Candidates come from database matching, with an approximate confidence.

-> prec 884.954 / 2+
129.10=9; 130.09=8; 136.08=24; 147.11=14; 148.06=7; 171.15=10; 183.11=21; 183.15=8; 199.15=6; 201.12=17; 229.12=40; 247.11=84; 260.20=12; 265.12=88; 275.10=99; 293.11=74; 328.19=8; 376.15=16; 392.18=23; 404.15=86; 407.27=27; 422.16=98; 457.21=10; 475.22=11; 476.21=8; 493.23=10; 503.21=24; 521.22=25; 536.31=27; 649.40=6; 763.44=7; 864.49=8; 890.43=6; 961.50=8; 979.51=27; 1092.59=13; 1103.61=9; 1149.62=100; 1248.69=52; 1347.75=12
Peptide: EYEVVGLS[+27.9949]TNIEFLK
Match confidence: good
Runners-up: none close
PTMs: formylation on S8
Backbone bonds with an ion: 13 of 14
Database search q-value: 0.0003
From protein: Uncharacterized protein (SMACR_01282, A0A8S8ZXI4)
Taxon: Sordaria macrospora
Measured neutral mass: 1767.893 Da
Residues the ladder does not order: E1-Y2
Annotation: {"y1": 147.11, "y2": 260.20, "y3": 407.27, "y4": 536.31, "y5": 649.40, "y6": 763.44, "y7": 864.49, "y8": 979.51, "y9": 1092.59, "y10": 1149.62, "y11": 1248.69, "y12": 1347.75, "b2": 293.11, "b3": 422.16, "b4": 521.22, "y1-H2O": 129.10, "y1-NH3": 130.09, "y8-H2O": 961.50, "b2-H2O": 275.10, "b3-H2O": 404.15, "b4-H2O": 503.21, "a2": 265.12, "a4": 493.23, "VV-CO internal": 171.15, "VV internal": 199.15, "EV-CO internal": 201.12, "EV internal": 229.12, "EVV internal": 328.19, "YEV internal": 392.18, "Y immonium": 136.08}

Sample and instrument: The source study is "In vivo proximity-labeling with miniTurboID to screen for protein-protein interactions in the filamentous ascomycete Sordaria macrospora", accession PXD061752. The specimen is from Sordaria macrospora. Proximity labeling (BioID) with a smaller miniTurboID biotin ligase was tested in the filamentous fungus Sordaria macrospora, using the STRIPAK interactor SCI1 as bait. Strains expressing SCI1-TurboID, SCI1-miniTurboID (complementing a sci1 deletion) or free TurboID (control) were grown in three biological replicates, and biotinylated proteins were enriched and identified by label-free LC-MS. The digesting enzyme was trypsin. Which instrument? Q Exactive HF. Note that fragments of known charge are reported as if singly charged.